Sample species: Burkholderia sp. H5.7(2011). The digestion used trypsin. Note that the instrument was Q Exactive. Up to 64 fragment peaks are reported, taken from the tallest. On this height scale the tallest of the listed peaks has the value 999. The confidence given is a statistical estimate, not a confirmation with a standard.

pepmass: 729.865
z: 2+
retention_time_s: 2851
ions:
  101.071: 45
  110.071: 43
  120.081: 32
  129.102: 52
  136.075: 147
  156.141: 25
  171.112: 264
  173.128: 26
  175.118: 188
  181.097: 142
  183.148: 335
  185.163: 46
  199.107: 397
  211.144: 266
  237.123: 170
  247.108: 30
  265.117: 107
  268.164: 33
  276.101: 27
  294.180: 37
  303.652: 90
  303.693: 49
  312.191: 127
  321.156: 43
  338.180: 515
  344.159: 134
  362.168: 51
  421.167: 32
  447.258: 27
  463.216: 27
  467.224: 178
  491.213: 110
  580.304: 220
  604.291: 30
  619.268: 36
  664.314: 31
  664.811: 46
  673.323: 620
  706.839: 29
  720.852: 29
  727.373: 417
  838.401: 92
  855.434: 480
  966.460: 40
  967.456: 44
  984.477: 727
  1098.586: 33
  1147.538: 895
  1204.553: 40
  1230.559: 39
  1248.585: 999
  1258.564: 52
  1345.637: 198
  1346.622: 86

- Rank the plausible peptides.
  LPTYEQFLEYR
Confidence: 99%
Also possible: none close

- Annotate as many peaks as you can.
  101.071: immonium Q
120.081: immonium F
136.075: immonium Y
171.112: int(PT-CO)
175.118: y1
181.097: int(PT-H2O)
183.148: a2
199.107: int(PT)
211.144: b2
237.123: int(TY-CO)
247.108: int(TY-H2O)
265.117: int(TY)
294.180: b3-H2O
312.191: b3
321.156: y2-NH3
338.180: y2
344.159: int(PTY-H2O)
362.168: int(PTY)
421.167: int(YEQ)
467.224: y3
491.213: int(PTYE)
580.304: y4
604.291: b5
619.268: int(PTYEQ)
664.314: y10-H2O(2+)
664.811: y10-NH3(2+)
673.323: y10(2+)
720.852: precursor-H2O(2+)
727.373: y5
838.401: y6-NH3
855.434: y6
966.460: y7-H2O
967.456: y7-NH3
984.477: y7
1147.538: y8
1248.585: y9
1345.637: y10

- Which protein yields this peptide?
  ABC transporter ATPase (C5615_16495, A0A2S8IRN4, Burkholderia cepacia), residues 7 to 17; the same sequence is also encoded elsewhere (other genes: 3).

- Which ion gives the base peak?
  Assignment for m/z 1248.585: y9, i.e. the last 9 residues (TYEQFLEYR), charge 1+.

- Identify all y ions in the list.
  y1, y2, y3, y4, y5, y6, y7, y8, y9 and y10.

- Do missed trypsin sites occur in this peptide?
  Missed sites: 0.